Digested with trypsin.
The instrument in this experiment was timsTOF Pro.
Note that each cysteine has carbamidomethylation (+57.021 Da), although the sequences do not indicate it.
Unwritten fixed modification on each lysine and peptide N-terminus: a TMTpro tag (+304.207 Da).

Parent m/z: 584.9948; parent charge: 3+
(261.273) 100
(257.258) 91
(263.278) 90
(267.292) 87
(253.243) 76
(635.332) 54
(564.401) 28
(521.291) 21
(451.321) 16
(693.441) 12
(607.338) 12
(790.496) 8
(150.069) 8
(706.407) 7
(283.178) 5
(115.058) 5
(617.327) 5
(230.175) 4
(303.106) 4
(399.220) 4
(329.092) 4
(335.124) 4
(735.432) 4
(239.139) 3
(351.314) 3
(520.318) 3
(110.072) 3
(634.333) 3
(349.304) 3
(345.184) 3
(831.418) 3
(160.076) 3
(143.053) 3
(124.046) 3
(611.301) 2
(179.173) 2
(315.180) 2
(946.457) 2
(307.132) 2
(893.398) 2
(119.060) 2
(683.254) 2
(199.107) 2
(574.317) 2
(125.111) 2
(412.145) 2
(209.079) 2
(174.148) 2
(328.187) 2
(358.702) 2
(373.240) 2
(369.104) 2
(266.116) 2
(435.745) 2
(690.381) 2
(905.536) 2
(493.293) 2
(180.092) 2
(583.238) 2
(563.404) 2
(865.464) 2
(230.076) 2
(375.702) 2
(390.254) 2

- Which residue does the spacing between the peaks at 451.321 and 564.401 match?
  Observed difference: 113.080. Matching residue: leucine or isoleucine (L/I). Residue mass: 113.084.

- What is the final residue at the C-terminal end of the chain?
  Lysine, symbol K.

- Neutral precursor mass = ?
  The expression (m/z − 1.00728) × 3 evaluates to 1751.963 Da.

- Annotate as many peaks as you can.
  - y1, 451.32
- y2, 564.40
- y3, 693.44
- y4, 790.50
- y5, 905.54
- b2, 521.29
- b3, 635.33
- b3-18, 617.33
- b5-17, 831.42
- b6-17, 946.46
- a2, 493.29
- a3, 607.34

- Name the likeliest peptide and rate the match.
  SENVNDPELK, secure

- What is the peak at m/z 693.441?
  m/z 693.441: y3, the last 3 residues (ELK), charge 1+.

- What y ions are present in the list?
  y1, y2, y3, y4 and y5.

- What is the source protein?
  DnaJ homolog subfamily C member 10 (H671_6g15452, A0A061HZF8), residues 376 to 385; number of other genes with the same peptide: 1.

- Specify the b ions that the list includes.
  b2 and b3.